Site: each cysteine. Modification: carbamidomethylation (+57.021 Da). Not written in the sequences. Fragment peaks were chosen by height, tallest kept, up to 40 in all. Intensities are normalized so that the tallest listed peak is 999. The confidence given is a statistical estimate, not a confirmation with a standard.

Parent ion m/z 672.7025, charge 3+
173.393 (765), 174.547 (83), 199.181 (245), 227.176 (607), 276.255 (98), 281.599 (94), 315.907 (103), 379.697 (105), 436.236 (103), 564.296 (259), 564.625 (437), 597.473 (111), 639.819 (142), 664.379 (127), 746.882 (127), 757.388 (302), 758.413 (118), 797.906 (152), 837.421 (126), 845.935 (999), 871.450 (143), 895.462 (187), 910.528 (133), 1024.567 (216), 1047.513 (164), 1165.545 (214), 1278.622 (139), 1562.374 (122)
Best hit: ILVPTTILAQQHYDTFR - very likely
Mass error: +0.8 ppm
Intensity explained: 43%
Bonds covered: 5 of 16
Organism: Ferrimicrobium acidiphilum
Specificity: one end was not made by the enzyme
Residues the ladder does not order: P4-T5, T6-I7, A9-R17
Explained peaks:
173.393 765 unassigned
174.547 83 unassigned
199.181 245 a2
227.176 607 b2
276.255 98 unassigned
281.599 94 unassigned
315.907 103 unassigned
379.697 105 unassigned
436.236 103 unassigned
564.296 259 unassigned
564.625 437 unassigned
597.473 111 unassigned
639.819 142 y10++
664.379 127 unassigned
746.882 127 y12++
757.388 302 unassigned
758.413 118 unassigned
797.906 152 unassigned
837.421 126 y14-NH3++
845.935 999 y14++
871.450 143 unassigned
895.462 187 y15++
910.528 133 unassigned
1024.567 216 unassigned
1047.513 164 unassigned
1165.545 214 y9
1278.622 139 y10
1562.374 122 unassigned

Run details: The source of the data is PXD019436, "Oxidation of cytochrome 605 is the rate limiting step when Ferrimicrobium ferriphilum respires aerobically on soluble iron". Origin (species): Ferrimicrobium acidiphilum DSM 19497. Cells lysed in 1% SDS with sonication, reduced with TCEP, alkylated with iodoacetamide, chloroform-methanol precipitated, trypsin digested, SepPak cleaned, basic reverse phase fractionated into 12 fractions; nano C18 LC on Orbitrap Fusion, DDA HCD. Sample conditions: run type: fraction series; strain: DSM 19497; material: cells; fraction: basic reverse phase fraction 04. Enzyme used for proteolysis: trypsin. How were the spectra acquired? On Orbitrap Fusion, using HCD.